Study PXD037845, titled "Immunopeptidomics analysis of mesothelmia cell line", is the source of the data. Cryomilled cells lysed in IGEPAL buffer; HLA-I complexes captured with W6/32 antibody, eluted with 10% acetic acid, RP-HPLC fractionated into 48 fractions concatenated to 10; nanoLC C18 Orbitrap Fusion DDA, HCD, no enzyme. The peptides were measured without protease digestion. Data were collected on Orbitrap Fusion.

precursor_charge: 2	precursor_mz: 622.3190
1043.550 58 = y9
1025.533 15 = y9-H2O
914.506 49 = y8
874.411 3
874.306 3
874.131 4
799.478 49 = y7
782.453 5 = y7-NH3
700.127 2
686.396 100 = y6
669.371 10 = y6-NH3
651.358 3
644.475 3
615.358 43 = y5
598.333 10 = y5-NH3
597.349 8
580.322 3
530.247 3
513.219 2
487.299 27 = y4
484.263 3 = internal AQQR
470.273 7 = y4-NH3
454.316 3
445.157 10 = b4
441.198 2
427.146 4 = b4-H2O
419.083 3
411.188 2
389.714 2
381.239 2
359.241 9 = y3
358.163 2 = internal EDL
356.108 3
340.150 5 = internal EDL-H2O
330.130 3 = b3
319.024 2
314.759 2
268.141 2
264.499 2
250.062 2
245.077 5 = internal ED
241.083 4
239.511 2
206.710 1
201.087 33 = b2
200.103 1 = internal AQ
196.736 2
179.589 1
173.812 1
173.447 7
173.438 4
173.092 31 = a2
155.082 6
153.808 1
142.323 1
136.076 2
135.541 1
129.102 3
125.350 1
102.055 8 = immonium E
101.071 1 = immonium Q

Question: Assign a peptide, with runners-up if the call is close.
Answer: AEEDLAQQRAL
P(correct): 99%
Lower-ranked matches: none

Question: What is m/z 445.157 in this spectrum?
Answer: The peak at m/z 445.157 belongs to b4, i.e. the first 4 residues (AEED), charge 1+.

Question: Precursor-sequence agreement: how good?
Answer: The error is +2.4 ppm relative to the theoretical m/z of 622.3175.

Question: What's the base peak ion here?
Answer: Peak m/z 686.396 -> y6: the last 6 residues (AQQRAL), charge 1+.

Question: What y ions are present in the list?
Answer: y3, y4, y5, y6, y7, y8 and y9.